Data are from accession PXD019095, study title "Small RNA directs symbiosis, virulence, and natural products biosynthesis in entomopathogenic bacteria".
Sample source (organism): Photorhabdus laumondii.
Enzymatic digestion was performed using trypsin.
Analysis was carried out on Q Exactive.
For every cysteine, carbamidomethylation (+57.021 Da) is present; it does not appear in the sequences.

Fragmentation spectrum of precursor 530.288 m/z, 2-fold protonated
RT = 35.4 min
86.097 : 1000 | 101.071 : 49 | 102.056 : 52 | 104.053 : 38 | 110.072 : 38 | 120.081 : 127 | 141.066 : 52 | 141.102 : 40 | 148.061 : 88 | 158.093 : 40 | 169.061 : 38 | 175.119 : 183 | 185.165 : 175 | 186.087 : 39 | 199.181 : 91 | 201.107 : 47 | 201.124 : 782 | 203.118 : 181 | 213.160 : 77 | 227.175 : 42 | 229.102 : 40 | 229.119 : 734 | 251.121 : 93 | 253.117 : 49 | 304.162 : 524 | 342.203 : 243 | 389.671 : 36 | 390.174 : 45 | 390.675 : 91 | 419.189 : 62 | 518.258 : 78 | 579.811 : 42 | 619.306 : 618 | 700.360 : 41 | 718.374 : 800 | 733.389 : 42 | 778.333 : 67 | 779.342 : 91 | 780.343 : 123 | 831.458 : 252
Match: DLIVTVDER (very high)
PTMs: none
Explained intensity: 81%
Bond coverage: 7 of 8
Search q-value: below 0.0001
Protein: 2-hydroxyhepta-2,4-diene-1,7-dioate isomerase (GPY51_03485, A0A6L9JJM2)
Neutral mass: 1058.561 Da
Ions assigned: imm L/I (86.10), imm E (102.06), y1-NH3 (158.09), y1 (175.12), int IV-CO (185.17), int LI-CO (199.18), a2 (201.12), int IV (213.16), int LI (227.18), b2 (229.12), y4-NH3++ (251.12), y2 (304.16), b3 (342.20), y3 (419.19), y4 (518.26), y5 (619.31), y6-H2O (700.36), y6 (718.37), y7 (831.46)